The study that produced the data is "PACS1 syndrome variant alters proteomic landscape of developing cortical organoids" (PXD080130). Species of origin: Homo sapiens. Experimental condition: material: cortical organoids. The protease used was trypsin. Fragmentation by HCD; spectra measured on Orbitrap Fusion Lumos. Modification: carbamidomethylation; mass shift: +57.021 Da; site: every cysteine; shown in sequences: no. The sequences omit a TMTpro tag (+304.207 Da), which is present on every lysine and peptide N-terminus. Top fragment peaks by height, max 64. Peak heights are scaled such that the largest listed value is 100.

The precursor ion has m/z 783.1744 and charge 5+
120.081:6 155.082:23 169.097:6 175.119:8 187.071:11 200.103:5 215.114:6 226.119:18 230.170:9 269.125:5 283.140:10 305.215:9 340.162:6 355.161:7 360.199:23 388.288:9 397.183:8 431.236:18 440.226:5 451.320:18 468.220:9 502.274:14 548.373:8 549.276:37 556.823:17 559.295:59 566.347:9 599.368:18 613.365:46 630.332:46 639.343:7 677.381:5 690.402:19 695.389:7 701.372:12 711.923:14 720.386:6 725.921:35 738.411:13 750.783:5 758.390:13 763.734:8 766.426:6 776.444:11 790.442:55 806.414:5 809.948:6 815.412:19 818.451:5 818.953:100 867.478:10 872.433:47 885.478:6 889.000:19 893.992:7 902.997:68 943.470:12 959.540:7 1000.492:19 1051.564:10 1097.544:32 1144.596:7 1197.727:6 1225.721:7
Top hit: ESPRPLQLPGAEGPAIS[Phospho]DGEEGGGEPGAGGGAAGAAGAGR (0.99)
Modified residues: phosphorylation on S17
Molecular formula: C153[13C]7H257N48[15N]2O62P
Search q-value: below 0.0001
Protein match: La-related protein 1 (LARP1, Q6PKG0)
Residues: 74-113
Organism: Homo sapiens
Observed mass: 3910.836 Da
Stretches of unproven order: E1-Q7, P9-G10, S17-E25, G37-G39
Marked peaks: {"155.082": "PG internal", "169.097": "PA internal", "175.119": "y1", "187.071": "EG internal", "200.103": "GAA internal", "215.114": "y2-17", "226.119": "PGA internal", "283.140": "PGAG internal", "305.215": "intact tag", "340.162": "PGAGG internal", "355.161": "PGAE internal", "360.199": "y4", "397.183": "PGAGGG internal", "431.236": "y5", "502.274": "y6", "549.276": "y15^2", "556.823": "b7^2", "559.295": "y7", "613.365": "b8^2", "630.332": "y8", "690.402": "b10^2", "701.372": "y9", "725.921": "b11^2", "758.390": "y10", "790.442": "b12^2", "809.948": "b13-18^2", "815.412": "y11", "818.953": "b13^2", "867.478": "b14^2", "872.433": "y12", "893.992": "b15-18^2", "902.997": "b15^2", "943.470": "y13", "959.540": "b16^2", "1000.492": "y14", "1051.564": "b18-98^2", "1097.544": "y15", "1144.596": "b20-98^2", "1197.727": "a8", "1225.721": "b8"}